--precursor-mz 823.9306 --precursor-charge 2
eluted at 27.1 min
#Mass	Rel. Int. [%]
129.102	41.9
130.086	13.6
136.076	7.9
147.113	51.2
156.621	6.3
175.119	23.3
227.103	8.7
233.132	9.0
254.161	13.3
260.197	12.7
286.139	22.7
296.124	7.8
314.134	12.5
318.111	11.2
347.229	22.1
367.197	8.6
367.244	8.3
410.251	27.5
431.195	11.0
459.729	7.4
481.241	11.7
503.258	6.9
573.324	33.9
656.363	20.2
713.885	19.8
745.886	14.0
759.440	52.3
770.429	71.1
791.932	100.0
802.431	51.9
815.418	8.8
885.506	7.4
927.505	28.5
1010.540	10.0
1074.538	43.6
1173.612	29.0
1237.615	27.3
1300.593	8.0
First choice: (+43.01)-LPRPPPPEM(+15.99)PESLK
Estimated probability: 90%
Modifications: carbamylation on the N-terminus and oxidation on M9
Calculated mass: 1645.8498 Da
Mass error: -1.9 ppm
Matched intensity: 60%
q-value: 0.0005
Order not fixed by the main ion series: P2-R3, P4-E8, P10-E11
Matched peaks: 129.102 is a1+, 130.086 is y1-NH3+, 147.113 is y1+, 260.197 is y2+, 296.124 is internal PES-H2O, 314.134 is internal PES, 347.229 is y3+, 410.251 is b3+, 573.324 is y5+, 656.363 is y6-CH4SO+, 713.885 is y13-CH4SO++, 745.886 is y13++, 791.932 is prec-CH4SO++, 815.418 is prec-NH3++, 927.505 is b8+, 1010.540 is b9-CH4SO+, 1074.538 is b9+, 1173.612 is y11-CH4SO+, 1237.615 is y11+

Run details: Organism of origin: Mus musculus. Biotinylated probe pulldowns from NIH3T3 cell lysates; on-bead reduction, alkylation and trypsin digestion; C18 stage-tip desalting; TMT6/TMT10 labelling or label-free; Orbitrap Eclipse with real-time search and Q Exactive HF. Conditions of this sample: strain: NIH3T3; material: cell lysate; extract: biotinylated 20(S)-hydroxycholesterol probe pulldown. Proteolysis: trypsin. Ions fragmented via HCD.